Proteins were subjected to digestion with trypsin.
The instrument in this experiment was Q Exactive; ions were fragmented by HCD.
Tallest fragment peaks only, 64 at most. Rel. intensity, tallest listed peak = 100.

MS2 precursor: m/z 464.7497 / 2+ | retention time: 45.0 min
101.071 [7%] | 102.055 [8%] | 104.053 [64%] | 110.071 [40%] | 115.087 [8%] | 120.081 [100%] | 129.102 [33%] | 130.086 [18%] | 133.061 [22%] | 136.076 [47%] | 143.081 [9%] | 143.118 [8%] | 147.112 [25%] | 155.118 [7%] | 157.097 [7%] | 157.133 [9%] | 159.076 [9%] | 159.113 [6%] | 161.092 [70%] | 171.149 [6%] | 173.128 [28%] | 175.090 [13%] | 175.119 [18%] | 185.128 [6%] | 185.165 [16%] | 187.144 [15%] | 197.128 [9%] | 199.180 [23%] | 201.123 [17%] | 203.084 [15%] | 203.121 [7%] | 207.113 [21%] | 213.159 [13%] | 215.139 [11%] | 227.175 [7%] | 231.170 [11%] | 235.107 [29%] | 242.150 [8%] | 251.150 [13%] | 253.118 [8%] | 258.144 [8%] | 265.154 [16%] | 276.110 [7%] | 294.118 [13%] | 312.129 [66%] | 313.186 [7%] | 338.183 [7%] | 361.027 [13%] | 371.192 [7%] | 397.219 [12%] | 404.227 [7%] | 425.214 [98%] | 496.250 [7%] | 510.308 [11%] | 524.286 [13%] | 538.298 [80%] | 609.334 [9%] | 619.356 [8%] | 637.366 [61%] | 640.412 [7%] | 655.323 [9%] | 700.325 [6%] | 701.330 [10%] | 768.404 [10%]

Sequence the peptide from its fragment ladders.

For precursor m/z 464.7497 and charge 2+: neutral mass 927.485 Da.

Beginning at a proton (1.007), read the b ions from the N-terminus:
b ion 312.129: +311.122 = an unassigned stretch
b ion 425.214: +113.085 = L/I
b ion 538.298: +113.084 = L/I
b ion 637.366: +99.068 = V
b ion 768.404: +131.038 = M
What is left from the last b ion to MH+ less water: 142.08 = a gap consistent with A + A

Reading, N- to C-terminus: [gap 311.122]LLVM[gap 142.08] (unresolved stretches are given as masses). L is written for L/I.

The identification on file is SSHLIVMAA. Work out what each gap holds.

Gap 311.122 -> SSH (311.123)
Gap 142.08 -> AA (142.074)
Total: 927.485 Da calculated, 927.485 Da from the precursor.

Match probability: 98%
Peak identities: {"y2": 161.092, "b3": 312.129, "b4": 425.214, "b5": 538.298, "b6": 637.366, "b7": 768.404, "y2-18": 143.081, "b3-18": 294.118, "b6-18": 619.356, "a4": 397.219, "internal-SHL": 338.183, "imm. M": 104.053, "imm. H": 110.071}